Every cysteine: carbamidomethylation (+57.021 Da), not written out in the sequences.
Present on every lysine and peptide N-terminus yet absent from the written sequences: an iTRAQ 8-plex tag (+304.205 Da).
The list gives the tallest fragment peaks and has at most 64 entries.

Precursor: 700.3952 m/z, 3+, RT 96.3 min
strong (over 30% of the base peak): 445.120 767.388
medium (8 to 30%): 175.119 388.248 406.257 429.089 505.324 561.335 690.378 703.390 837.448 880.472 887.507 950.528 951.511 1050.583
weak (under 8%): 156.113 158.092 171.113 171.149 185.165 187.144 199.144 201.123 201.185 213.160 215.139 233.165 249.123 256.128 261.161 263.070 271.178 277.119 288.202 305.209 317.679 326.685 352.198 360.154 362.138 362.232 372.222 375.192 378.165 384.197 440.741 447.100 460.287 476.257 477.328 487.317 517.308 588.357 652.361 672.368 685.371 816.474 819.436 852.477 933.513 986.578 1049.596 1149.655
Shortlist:
  TVM[Oxidation]DLAVVLFETATLR (confidence 0.99)
Modified residues: oxidation on M3
Molecular formula: C87[13C]7H159N22[15N]O28S
Mass error: -0.6 ppm
Intensity explained: 65%
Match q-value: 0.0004
Observed mass: 2098.164 Da
Stretches of unproven order: A13-T14
Annotation:
- 158.092: y1-NH3
- 171.113: AV internal
- 171.149: VV-CO internal
- 175.119: y1
- 185.165: VL-CO internal
- 187.144: TL-CO internal
- 199.144: VV internal
- 213.160: VL internal
- 215.139: TL internal
- 233.165: LF-CO internal
- 249.123: FE-CO internal
- 261.161: LF internal
- 263.070: M[Oxidation]D internal
- 271.178: y2-NH3
- 277.119: FE internal
- 288.202: y2
- 305.209: cleaved tag
- 360.154: FET-H2O internal
- 362.138: VM[Oxidation]D internal
- 372.222: y3-NH3
- 378.165: FET internal
- 406.257: b1
- 460.287: y4
- 477.328: a2
- 487.317: b2-H2O
- 505.324: b2
- 561.335: y5
- 588.357: b3-CH4SO
- 652.361: b3
- 672.368: y6-H2O
- 690.378: y6
- 703.390: b4-CH4SO
- 767.388: b4
- 816.474: b5-CH4SO
- 819.436: y7-H2O
- 837.448: y7
- 852.477: a5
- 880.472: b5
- 887.507: b6-CH4SO
- 950.528: y8
- 951.511: b6
- 986.578: b7-CH4SO
- 1049.596: y9
- 1050.583: b7
- 1149.655: b8

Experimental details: Sample: Rattus rattus. Sample details: material: INS-1E insulinoma cells; strain: INS-1E. The peptides result from digestion with trypsin. Acquired on LTQ Orbitrap Velos with HCD.